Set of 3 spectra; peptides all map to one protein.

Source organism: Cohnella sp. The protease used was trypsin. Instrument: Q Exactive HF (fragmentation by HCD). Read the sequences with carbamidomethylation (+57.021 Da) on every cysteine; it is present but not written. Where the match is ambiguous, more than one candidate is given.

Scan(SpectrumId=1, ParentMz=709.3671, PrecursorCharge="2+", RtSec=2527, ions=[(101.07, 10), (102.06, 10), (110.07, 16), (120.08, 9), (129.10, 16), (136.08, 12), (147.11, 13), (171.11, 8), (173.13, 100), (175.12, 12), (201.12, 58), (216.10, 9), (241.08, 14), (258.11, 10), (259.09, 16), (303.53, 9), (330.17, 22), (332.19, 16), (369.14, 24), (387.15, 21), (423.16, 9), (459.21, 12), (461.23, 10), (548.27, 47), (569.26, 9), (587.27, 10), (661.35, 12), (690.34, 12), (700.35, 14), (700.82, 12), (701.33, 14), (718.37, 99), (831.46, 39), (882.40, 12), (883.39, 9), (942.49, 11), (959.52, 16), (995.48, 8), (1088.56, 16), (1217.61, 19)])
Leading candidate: SIEEQIGISENAK (confidence 0.99)
Fragment matches:
mz,ion
147.11,y(1) +K
332.19,y(3) +NA
461.23,y(4) +E
548.27,y(5) +S
661.35,y(6) +I
718.37,y(7) +G
831.46,y(8) +I
959.52,y(9) +Q
1088.56,y(10) +E
1217.61,y(11) +E
201.12,b(2) +SI
330.17,b(3) +E
459.21,b(4) +E
587.27,b(5) +Q
700.35,b(6) +I
129.10,y(1)-H2O
942.49,y(9)-NH3
569.26,b(5)-H2O
173.13,a(2)
171.11,int. IG
241.08,int. EE-H2O
258.11,int. EQ
259.09,int. EE
369.14,int. EEQ-H2O
387.15,int. EEQ
101.07,immonium Q
102.06,immonium E

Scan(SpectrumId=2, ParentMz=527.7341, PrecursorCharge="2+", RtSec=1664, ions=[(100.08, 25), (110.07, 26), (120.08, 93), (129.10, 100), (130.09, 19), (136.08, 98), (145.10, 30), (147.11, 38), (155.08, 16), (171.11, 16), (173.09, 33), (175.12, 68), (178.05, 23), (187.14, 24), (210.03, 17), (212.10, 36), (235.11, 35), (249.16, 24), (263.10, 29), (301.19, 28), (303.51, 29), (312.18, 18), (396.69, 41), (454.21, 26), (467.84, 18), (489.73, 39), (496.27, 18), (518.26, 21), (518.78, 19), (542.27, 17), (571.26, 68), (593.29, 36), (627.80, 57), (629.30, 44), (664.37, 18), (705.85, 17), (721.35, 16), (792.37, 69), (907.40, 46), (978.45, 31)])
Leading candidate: FDYSTHER (confidence 0.99)
Fragment matches:
mz,ion
175.12,y(1) +R
542.27,y(4) +THE
629.30,y(5) +S
792.37,y(6) +Y
396.69,y(6)(2+)
907.40,y(7) +D
454.21,y(7)(2+)
263.10,b(2) +FD
235.11,a(2)
110.07,immonium H
120.08,immonium F
136.08,immonium Y

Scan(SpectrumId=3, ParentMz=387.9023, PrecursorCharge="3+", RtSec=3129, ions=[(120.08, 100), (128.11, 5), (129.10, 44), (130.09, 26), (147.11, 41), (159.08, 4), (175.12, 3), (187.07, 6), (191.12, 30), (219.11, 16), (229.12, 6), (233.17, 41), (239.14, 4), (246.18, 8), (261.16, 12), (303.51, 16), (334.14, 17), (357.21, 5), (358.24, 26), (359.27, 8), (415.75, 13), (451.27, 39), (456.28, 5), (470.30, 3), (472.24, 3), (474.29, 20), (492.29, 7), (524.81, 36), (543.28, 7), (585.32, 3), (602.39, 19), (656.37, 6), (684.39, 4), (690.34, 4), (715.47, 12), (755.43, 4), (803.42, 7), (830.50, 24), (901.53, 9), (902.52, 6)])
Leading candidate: LFADLKDIVK (confidence 0.99)
Fragment matches:
mz,ion
147.11,y(1) +K
246.18,y(2) +V
359.27,y(3) +I
474.29,y(4) +D
602.39,y(5) +K
715.47,y(6) +L
358.24,y(6)(2+)
830.50,y(7) +D
415.75,y(7)(2+)
901.53,y(8) +A
451.27,y(8)(2+)
524.81,y(9)(2+) +F
261.16,b(2) +LF
129.10,y(1)-H2O
130.09,y(1)-NH3
456.28,y(4)-H2O
233.17,a(2)
159.08,int. AD-CO
187.07,int. AD
191.12,int. FA-CO
219.11,int. FA
229.12,int. DL
334.14,int. FAD
357.21,int. DLK
470.30,int. LKDI
120.08,immonium F

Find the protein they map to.
PrkA family serine protein kinase (KB449_06955, A0ABT6TCZ9, Cohnella hashimotonis).

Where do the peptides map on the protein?
SIEEQIGISENAK (526-538), FDYSTHER (559-566), LFADLKDIVK (575-584).

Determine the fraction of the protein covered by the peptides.
31 of 631 residues covered (5%).